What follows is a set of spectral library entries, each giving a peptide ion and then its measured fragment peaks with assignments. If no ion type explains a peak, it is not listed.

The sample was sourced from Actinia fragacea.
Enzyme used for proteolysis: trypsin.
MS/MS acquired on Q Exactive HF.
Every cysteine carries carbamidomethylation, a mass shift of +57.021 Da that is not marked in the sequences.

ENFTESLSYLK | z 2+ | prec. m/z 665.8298
102.055 <180> a1
120.081 <1000> imm. F
129.102 <222> y1-H2O
130.086 <119> y1-NH3
136.075 <497> imm. Y
147.112 <277> y1
173.128 <60> int. SL-CO
183.112 <54> int. SL-H2O
201.123 <148> int. SL
213.086 <62> int. TE-H2O
216.097 <88> a2
221.128 <103> int. FT-CO
226.081 <348> b2-H2O
227.065 <58> b2-NH3
231.097 <62> int. TE
231.112 <61> int. FT-H2O
244.092 <373> b2
249.122 <74> int. FT
260.196 <206> y2
373.149 <96> b3-H2O
391.159 <54> b3
423.258 <164> y3
474.196 <91> b4-H2O
510.291 <224> y4
621.246 <99> b5
623.375 <98> y5
710.405 <408> y6
821.437 <104> y7-H2O
839.448 <424> y7
922.478 <46> y8-H2O
940.495 <459> y8
1087.564 <180> y9
Estimated confidence: 0.99

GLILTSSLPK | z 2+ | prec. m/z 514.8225
129.102 <403> y1-H2O
130.086 <240> y1-NH3
143.118 <1000> a2
147.112 <479> y1
171.112 <446> b2
226.155 <121> y2-H2O
244.165 <841> y2
284.196 <355> b3
357.247 <91> y3
389.202 <79> int. LTSS
420.760 <66> y8-H2O++
444.280 <73> y4
531.312 <205> y5
632.359 <825> y6
727.431 <92> y7-H2O
745.442 <698> y7
858.526 <220> y8
Estimated confidence: 0.99